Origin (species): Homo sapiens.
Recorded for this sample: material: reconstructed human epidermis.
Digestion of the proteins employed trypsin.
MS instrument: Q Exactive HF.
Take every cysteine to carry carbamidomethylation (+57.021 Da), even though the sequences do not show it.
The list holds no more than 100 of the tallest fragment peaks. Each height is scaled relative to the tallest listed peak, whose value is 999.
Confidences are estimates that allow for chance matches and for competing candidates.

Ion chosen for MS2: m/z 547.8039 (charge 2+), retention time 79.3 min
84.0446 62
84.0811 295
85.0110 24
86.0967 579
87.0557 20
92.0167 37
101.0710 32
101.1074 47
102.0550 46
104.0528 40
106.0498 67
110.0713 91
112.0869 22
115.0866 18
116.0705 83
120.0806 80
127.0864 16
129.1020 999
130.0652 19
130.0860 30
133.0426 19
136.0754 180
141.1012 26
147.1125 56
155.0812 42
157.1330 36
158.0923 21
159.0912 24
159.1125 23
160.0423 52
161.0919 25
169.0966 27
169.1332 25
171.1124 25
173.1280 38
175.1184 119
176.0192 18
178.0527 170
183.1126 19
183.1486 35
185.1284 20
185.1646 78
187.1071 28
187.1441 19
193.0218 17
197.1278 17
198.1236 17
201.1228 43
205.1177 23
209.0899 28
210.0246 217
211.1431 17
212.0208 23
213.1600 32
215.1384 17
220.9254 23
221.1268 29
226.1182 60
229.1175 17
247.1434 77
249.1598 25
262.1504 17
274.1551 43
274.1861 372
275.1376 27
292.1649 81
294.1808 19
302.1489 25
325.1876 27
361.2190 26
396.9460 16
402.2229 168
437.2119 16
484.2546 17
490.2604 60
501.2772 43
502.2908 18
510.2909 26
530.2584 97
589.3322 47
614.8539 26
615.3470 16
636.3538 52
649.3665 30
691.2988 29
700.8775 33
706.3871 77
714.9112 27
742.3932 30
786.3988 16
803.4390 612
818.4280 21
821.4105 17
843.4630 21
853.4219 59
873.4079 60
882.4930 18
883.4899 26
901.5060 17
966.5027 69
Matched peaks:
mz,ion
84.08,imm(K-NH3)
86.10,imm(L/I)
101.11,a1
112.09,imm(R-NH3)
120.08,imm(F)
136.08,imm(Y)
158.09,y1-NH3
175.12,y1
274.16,b2-H2O
274.19,y2
275.14,b2-NH3
292.16,b2
302.15,int. PGF
325.19,y5++
361.22,a3
402.22,y7++
502.29,y4
530.26,int. PGFLD
649.37,y5
706.39,b6
803.44,y7
821.41,b7
966.50,y8
Peptide: KYPGFLDVR, very strong, 99%
Chemical formula: C52H79N13O13 | Calculated monoisotopic mass: 1093.5920 Da | Bond coverage: 7 of 8 | Organism: Homo sapiens